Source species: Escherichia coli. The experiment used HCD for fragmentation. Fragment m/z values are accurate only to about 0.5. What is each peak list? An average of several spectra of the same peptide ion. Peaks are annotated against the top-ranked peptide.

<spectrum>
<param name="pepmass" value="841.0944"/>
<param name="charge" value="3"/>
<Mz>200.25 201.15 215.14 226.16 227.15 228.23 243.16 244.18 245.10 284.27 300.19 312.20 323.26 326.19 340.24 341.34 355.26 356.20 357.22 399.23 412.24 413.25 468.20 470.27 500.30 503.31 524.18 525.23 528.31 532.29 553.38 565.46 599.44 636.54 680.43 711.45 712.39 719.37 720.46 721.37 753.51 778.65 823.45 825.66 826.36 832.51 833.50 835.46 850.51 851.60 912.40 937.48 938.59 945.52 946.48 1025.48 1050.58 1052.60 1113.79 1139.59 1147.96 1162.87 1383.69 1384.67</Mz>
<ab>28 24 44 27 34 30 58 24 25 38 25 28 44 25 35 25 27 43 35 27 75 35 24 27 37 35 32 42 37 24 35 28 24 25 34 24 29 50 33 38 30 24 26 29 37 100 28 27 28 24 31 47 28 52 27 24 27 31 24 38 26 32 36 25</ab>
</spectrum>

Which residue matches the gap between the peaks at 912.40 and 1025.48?
Peak-to-peak difference 113.08; matches leucine or isoleucine (L/I), residue mass 113.08.

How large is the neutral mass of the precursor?
First m/z − 1.00728, then × 3: 2520.261 Da.

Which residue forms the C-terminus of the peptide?
That is lysine (K).

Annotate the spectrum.
565.46 -> y5, 680.43 -> y6 +D, 850.51 -> y8 +GL, 937.48 -> y9 +S, 1052.60 -> y10 +D, 1139.59 -> y11 +S, 1383.69 -> y13 +DE, 284.27 -> b3 +AVL, 912.40 -> b8, 1025.48 -> b9 +I, 835.46 -> precursor-H2O+++, 938.59 -> y9 iso1, 1384.67 -> y13 iso1

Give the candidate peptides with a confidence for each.
* AVLEPELC(cam)ILDESDSGLDIDAL(+6)K 99%

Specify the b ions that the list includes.
b3, b8 and b9.

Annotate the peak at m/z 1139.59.
It is y11 at m/z 1139.59: the last 11 residues (SDSGLDIDALK), charge 1+.

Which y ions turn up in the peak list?
y5, y6, y8, y9, y10, y11 and y13.

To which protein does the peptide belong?
Probable ATP-dependent transporter SufC (sufC, P77499), residues 160 to 182.